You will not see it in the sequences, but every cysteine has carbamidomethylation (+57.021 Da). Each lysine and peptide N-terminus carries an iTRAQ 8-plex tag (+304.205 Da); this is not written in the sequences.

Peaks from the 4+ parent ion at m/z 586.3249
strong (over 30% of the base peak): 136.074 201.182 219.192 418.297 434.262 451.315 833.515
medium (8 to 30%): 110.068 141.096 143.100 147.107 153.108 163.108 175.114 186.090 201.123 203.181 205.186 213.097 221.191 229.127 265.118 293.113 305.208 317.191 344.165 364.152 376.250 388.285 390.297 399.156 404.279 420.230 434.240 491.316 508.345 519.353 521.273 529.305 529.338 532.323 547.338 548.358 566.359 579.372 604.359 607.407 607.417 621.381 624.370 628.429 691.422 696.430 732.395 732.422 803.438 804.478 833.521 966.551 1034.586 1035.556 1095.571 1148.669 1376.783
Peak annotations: 607.417 y2 +KR | 833.515 y4 +PE | 1035.556 y6 +SD | 1148.669 y7 +L | 624.370 y8++ +V | 1376.783 y9 +E | 434.262 b1 +E | 547.338 b2 +L | 604.359 b3 +G | 732.422 b4 +Q | 1095.571 b7 +AYE | 529.338 b2-H2O | 519.353 a2 | 364.152 int(AYE) | 136.074 immonium Y
Peptide call: ELGQAYEVLSDPEKR
P(correct): 0.99
Calculated monoisotopic mass: 2341.2739 Da; Error: -1.5 ppm; Measured neutral mass: 2341.270 Da

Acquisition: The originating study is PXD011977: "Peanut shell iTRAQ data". Source species: Arachis hypogaea. Sample details: run type: fraction series; material: shell; extract: high-pH reversed-phase peptide fraction; itraq channels: mixed treatment conditions. Peptides were produced with trypsin as the protease. Analysis was carried out on TripleTOF 5600.